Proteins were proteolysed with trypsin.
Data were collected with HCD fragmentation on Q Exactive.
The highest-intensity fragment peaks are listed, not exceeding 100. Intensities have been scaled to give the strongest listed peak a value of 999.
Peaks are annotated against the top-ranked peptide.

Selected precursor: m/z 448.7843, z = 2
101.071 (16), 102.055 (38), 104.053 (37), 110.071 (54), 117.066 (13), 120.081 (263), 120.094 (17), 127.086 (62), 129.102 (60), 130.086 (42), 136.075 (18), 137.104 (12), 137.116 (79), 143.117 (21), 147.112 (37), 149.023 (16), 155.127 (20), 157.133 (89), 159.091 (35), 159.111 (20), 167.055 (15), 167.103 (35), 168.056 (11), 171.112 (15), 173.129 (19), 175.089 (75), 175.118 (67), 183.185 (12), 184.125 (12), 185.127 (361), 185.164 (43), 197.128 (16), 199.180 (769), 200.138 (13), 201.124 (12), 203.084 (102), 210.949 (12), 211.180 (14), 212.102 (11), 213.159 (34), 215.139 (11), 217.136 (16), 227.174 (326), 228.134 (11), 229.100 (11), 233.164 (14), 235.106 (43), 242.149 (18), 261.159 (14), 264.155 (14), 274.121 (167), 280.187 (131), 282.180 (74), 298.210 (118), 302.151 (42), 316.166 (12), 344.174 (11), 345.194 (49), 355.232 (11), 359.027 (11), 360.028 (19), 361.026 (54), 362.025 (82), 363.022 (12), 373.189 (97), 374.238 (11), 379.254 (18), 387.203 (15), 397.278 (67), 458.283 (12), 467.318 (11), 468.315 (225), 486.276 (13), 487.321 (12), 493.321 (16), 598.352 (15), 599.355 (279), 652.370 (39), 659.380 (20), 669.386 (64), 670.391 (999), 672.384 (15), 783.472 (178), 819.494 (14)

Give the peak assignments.
y1	185.127
y3	397.278
y4	468.315
y6	670.391
y7	783.472
b2	227.174
b3	298.210
b6	599.355
a2	199.180
internal AV-CO	143.117
internal AV	171.112
internal AM-CO	175.089
internal VI-CO	185.164
internal AM	203.084
internal VI	213.159
internal AMA	274.121
internal MAV	302.151
internal LAM	316.166
internal AMAV	373.189
internal LAMA	387.203
immonium M	104.053

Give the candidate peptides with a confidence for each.
- LLAMAVIR[+10.0083]: 99%

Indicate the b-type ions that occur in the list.
b2, b3 and b6.

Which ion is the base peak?
m/z: 670.391 | Ion: y6 | Description: the last 6 residues (AMAVIR), charge 1+